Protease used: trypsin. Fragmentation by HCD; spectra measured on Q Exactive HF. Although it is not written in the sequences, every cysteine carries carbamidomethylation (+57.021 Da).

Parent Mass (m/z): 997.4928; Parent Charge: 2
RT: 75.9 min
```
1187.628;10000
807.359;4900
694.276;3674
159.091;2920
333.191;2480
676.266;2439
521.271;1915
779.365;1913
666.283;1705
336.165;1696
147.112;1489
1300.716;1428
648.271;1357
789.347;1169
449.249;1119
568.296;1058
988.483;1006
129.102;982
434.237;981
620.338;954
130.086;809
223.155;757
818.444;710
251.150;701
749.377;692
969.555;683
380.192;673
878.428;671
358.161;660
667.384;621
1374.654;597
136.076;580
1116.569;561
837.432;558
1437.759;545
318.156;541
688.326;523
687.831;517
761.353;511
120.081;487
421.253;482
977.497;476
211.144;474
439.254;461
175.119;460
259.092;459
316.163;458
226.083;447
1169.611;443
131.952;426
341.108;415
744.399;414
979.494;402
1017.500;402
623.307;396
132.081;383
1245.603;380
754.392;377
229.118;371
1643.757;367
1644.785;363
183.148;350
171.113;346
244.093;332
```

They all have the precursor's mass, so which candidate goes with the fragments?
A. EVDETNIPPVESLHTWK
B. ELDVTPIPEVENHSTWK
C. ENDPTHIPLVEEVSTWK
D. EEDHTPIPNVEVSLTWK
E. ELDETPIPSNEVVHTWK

Candidate C. b and y ions that find a matching peak: 4 for A, 5 for B, 21 for C, 4 for D and 5 for E.

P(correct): 99%
Matched peaks: {"129.102": "y1-18", "130.086": "y1-17", "147.112": "y1", "159.091": "imm(W)", "183.148": "internal IP-28", "211.144": "internal IP", "223.155": "internal HI-28", "226.083": "b2-18", "229.118": "internal VE", "244.093": "b2", "251.150": "internal HI", "259.092": "internal EE", "316.163": "y2-17", "318.156": "internal PTH-18", "333.191": "y2", "336.165": "internal PTH", "341.108": "b3-18", "358.161": "internal VEE", "434.237": "y3", "439.254": "internal PLVE", "449.249": "internal PTHI", "521.271": "y4", "568.296": "internal PLVEE", "620.338": "y5", "623.307": "b11^2", "666.283": "a6", "676.266": "b6-18", "687.831": "b12^2", "694.276": "b6", "749.377": "y6", "779.365": "a7", "789.347": "b7-18", "807.359": "b7", "818.444": "y14^2", "878.428": "y7", "977.497": "y8", "988.483": "p-18^2", "1017.500": "b9", "1116.569": "b10", "1169.611": "y10-18", "1187.628": "y10", "1245.603": "b11", "1300.716": "y11", "1374.654": "b12", "1437.759": "y12", "1644.785": "b15-17"}